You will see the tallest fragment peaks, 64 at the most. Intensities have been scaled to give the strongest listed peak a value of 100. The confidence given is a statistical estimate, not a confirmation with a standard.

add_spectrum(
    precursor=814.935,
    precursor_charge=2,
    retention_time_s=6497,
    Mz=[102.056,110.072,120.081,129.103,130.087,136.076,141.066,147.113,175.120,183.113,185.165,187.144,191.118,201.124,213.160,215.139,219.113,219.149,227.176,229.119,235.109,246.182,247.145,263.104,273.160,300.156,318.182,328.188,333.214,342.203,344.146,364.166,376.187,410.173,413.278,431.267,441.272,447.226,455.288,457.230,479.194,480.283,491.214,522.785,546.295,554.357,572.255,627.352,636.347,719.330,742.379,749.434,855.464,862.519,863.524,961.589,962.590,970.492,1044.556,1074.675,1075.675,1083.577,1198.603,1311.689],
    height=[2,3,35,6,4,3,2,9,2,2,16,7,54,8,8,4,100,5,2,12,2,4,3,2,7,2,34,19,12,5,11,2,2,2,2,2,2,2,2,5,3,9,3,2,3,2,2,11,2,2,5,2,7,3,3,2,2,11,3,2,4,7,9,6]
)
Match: AFVLDIDLDFFSVK, almost certain
Modified residues: none; Molecular formula: C79H117N15O22; Theoretical neutral mass: 1627.8498 Da; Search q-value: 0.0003; Organism: Homo sapiens; Precursor neutral mass: 1627.855 Da; Stretches of unproven order: A1-F2
Matched peaks:
* 219.113 = b2
* 191.118 = a2
* 120.081 = imm(F)
* 318.182 = b3
* 333.214 = y3
* 229.119 = internal LD
* 970.492 = y8
* 344.146 = internal DID
* 627.352 = y5
* 480.283 = y4
* 147.113 = y1
* 1198.603 = y10
* 201.124 = internal LD-CO
* 1083.577 = y9
* 855.464 = y7
* 1311.689 = y11
* 129.103 = y1-H2O
* 742.379 = y6
* 342.203 = internal LDI
* 457.230 = internal LDID
* 219.149 = internal FV-CO
* 130.087 = y1-NH3
* 246.182 = y2
* 546.295 = b5
* 491.214 = internal DLDF
* 247.145 = internal FV
* 235.109 = internal FS
* 376.187 = internal LDF
* 431.267 = b4
* 263.104 = internal DF
* 410.173 = internal DFF
Probably mixed in: LVDLLLVLLFEGRK (2+), giving b2 213.160, b3 328.188, b4 441.272, b5 554.357, y5 636.347, y6 749.434, y7 862.519, y8 961.589, y9 1074.675

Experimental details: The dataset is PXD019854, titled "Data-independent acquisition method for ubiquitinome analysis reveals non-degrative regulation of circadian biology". The analysed material came from Homo sapiens. Cleaved with trypsin. Measured on Q Exactive (HCD).